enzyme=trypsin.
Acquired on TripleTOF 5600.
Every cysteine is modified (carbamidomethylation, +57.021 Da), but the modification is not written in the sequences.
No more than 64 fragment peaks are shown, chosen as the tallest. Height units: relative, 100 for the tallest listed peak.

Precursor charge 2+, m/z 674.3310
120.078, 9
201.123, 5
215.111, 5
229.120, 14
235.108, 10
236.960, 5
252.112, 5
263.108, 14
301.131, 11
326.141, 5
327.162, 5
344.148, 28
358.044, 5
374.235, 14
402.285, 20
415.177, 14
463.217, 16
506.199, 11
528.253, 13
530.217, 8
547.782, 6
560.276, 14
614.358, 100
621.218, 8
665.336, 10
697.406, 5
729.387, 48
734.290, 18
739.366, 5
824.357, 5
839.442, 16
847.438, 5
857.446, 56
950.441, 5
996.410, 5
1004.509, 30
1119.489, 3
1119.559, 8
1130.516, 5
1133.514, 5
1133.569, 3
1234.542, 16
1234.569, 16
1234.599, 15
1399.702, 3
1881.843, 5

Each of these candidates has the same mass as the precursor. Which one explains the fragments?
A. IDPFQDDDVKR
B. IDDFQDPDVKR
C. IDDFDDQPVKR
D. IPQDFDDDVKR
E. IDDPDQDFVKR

B (IDDFQDPDVKR). b and y ion matches: 5 for A, 11 for B, 8 for C, 2 for D and 7 for E.

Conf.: firm, 99%
Identified fragments:
614.358	y5
857.446	y7
729.387	y6
1004.509	y8
344.148	b3
402.285	y3
734.290	b6
1234.569	y10
839.442	y7-H2O
229.120	b2
560.276	y9^2
665.336	precursor-H2O^2
120.078	imm(F)
1119.559	y9
201.123	a2
326.141	b3-H2O